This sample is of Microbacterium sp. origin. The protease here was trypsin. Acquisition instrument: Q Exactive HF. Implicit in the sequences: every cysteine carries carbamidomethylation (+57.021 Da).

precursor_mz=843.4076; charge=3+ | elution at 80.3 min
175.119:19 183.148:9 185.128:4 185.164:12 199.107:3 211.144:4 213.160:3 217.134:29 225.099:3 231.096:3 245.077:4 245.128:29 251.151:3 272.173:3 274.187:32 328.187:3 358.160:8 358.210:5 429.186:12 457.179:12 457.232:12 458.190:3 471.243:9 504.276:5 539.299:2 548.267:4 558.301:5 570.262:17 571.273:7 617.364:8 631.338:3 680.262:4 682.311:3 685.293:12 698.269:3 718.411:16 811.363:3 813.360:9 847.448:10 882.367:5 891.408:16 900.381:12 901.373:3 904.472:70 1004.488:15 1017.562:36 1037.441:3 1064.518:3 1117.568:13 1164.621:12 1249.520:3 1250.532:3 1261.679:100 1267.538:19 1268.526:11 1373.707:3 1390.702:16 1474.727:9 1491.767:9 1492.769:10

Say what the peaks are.
  175.119 y1
  274.187 y2
  504.276 y4
  617.364 y5
  718.411 y6
  847.448 y7
  904.472 y8
  1017.562 y9
  1164.621 y10
  1261.679 y11
  631.338 y11++
  1390.702 y12
  1491.767 y13
  457.179 b4
  570.262 b5
  685.293 b6
  813.360 b8
  900.381 b9
  1037.441 b10
  1267.538 b12
  1373.707 y12-NH3
  1474.727 y13-NH3
  882.367 b9-H2O
  1249.520 b12-H2O
  429.186 a4
  217.134 internal-PF-CO
  225.099 internal-SH
  231.096 internal-TE
  245.128 internal-PF
  251.151 internal-HL
  358.210 internal-PFL
  1250.532 b12-H2O 13C
  1492.769 y13 13C

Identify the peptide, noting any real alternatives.
N(+0.98)GFHLDGASHTEPFLGETLTEVR
Assignment confidence: good